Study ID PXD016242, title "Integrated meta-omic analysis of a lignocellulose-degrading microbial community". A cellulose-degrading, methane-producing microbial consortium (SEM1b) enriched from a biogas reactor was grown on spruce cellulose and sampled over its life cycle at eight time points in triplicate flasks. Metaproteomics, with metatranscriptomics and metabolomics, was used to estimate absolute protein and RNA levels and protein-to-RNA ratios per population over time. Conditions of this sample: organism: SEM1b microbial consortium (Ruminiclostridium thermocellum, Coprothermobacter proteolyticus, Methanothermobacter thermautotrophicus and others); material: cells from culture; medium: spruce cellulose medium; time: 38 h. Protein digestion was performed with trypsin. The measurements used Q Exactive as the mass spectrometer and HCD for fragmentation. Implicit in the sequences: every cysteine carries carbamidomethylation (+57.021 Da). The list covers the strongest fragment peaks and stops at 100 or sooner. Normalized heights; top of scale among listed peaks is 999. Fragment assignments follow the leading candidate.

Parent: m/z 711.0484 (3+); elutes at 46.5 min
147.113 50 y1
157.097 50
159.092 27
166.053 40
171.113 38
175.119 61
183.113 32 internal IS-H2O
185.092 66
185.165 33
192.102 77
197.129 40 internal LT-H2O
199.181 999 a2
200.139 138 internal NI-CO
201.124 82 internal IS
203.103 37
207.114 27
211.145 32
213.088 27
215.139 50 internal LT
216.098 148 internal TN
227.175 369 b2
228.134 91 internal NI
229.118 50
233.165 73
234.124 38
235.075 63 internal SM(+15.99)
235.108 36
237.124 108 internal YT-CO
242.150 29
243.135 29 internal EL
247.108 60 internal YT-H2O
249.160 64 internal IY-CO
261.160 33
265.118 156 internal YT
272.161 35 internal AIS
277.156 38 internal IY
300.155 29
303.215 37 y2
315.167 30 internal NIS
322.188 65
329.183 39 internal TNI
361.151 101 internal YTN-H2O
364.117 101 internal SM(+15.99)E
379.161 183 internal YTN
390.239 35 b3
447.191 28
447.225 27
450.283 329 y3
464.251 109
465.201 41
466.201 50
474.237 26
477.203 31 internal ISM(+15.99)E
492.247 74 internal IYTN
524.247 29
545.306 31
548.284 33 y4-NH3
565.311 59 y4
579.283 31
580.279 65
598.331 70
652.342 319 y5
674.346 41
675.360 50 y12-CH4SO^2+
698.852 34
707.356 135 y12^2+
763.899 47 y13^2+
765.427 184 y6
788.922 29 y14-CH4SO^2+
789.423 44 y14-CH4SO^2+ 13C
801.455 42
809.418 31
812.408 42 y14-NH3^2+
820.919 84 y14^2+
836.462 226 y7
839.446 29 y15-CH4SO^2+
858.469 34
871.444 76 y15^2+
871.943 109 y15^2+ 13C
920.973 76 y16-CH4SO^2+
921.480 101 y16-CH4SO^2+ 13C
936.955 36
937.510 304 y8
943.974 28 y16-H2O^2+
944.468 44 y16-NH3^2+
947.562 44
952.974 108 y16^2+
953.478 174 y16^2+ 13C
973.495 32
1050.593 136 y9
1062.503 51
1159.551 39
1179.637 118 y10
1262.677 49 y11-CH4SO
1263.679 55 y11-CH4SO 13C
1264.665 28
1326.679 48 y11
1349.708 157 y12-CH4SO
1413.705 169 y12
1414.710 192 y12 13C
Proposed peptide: LIYTNISM(+15.99)ELTAISDFRK [90%]
Modifications: oxidation on M8
Calculated monoisotopic mass: 2130.1031 Da
Precursor mass error: +9.5 ppm
Share of listed intensity explained: 79%
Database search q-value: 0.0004
From protein: Alcohol dehydrogenase, zinc-binding domain protein (Cst_c08620, L7VN12)
Location: 367-384
Protein's organism: Thermoclostridium stercorarium